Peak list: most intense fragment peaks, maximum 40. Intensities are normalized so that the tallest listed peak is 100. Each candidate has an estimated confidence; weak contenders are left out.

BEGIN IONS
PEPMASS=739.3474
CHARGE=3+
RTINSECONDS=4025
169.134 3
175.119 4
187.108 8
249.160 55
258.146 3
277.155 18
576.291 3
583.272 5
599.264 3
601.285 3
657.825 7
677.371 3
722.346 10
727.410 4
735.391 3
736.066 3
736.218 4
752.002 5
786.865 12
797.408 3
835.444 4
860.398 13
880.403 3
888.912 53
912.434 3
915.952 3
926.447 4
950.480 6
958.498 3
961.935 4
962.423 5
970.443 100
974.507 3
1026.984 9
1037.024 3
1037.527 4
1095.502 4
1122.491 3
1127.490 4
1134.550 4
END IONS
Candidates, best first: {"YLYGFEEYC(+57.02)RSANIQFR": "99%"}
Mods: carbamidomethylation on C9 | Elemental formula: C101H142N26O29S | Mass error: +2.1 ppm | Organism: Homo sapiens | Order taken from the database: C9-R10, S11-A12, N13-F16
Peak labels:
175.119,y1
249.160,a2
277.155,b2
576.291,y9++
657.825,y10++
677.371,y5
722.346,y11++
786.865,y12++
835.444,y7
860.398,y13++
880.403,y14-NH3++
888.912,y14++
961.935,y15-NH3++
970.443,y15++
1026.984,y16++
1134.550,y9-NH3

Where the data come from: Taxonomy: Homo sapiens. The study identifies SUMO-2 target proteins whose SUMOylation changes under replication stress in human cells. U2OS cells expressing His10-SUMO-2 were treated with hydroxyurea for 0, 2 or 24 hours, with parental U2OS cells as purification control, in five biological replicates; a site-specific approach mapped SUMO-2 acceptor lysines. Recorded for this sample: strain: U2OS; treatment: hydroxyurea; time: 24 h; extract: His10-SUMO-2 conjugate purification (denaturing). Digestion protease: trypsin. Fragmentation technique: HCD.